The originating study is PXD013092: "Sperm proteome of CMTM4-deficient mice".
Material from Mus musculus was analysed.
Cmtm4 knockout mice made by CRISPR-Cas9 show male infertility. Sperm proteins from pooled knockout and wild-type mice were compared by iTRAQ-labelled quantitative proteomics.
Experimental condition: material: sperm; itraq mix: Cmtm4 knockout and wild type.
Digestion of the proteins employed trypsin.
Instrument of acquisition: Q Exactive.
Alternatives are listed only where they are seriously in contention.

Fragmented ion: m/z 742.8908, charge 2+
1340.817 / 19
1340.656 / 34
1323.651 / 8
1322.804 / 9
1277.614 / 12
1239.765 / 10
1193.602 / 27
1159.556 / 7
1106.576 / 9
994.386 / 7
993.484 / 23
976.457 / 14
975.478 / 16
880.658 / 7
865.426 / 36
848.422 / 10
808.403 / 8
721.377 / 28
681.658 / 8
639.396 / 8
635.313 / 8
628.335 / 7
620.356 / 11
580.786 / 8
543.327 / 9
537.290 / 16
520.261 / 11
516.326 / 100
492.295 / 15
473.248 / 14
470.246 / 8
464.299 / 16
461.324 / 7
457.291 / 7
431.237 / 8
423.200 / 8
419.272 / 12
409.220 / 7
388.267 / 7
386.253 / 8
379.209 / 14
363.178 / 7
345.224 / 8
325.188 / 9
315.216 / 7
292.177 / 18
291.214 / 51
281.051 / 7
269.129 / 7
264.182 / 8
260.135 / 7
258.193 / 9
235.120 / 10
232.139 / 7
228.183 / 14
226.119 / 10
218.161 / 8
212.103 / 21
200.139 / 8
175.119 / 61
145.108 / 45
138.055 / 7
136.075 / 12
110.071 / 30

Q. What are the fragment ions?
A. 110.071 [imm. H], 145.108 [tag ion], 175.119 [y1], 264.182 [a1], 292.177 [b1], 363.178 [internal-PHQ], 379.209 [b2], 464.299 [a3], 492.295 [b3], 520.261 [y4-NH3], 537.290 [y4], 620.356 [b4], 721.377 [y6], 808.403 [y7], 865.426 [y8], 975.478 [y9-H2O], 976.457 [y9-NH3], 993.484 [y9], 1106.576 [y10], 1193.602 [y11]

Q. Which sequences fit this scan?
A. [+144.1021]-FSLQGSPSPHQR
Posterior probability: 99%

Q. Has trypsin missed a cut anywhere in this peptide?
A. No site was missed.

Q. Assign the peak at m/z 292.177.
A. m/z 292.177 is identified as b1, representing the first residue (F), charge 1+.